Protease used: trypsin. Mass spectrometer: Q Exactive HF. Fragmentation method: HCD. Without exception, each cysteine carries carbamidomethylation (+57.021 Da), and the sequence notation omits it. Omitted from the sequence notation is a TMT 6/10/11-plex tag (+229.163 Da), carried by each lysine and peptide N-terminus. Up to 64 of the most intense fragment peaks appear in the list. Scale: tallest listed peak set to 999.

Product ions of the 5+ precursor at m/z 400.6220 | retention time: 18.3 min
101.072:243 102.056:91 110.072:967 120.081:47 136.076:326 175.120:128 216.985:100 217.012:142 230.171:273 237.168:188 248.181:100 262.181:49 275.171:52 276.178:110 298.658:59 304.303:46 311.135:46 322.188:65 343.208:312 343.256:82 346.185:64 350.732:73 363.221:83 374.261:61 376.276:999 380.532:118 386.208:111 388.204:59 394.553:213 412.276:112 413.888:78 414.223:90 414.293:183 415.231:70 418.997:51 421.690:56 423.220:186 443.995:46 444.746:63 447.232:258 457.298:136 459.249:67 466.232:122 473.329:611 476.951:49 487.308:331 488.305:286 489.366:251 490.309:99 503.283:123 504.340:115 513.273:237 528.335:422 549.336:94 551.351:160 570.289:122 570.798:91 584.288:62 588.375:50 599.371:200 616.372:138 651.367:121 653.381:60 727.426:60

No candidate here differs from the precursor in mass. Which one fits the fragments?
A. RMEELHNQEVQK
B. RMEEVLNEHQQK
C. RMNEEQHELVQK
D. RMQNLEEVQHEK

Option: A; peptide: RMEELHNQEVQK.

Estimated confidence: high
Fragment matches: {"101.072": "imm Q", "102.056": "imm E", "110.072": "imm H", "230.171": "tag ion", "376.276": "y1", "380.532": "b7 3+", "388.204": "b4 2+", "423.220": "b8 3+", "444.746": "b5 2+", "466.232": "b9 3+", "487.308": "y2-NH3", "504.340": "y2", "513.273": "b6 2+", "570.289": "b7 2+"}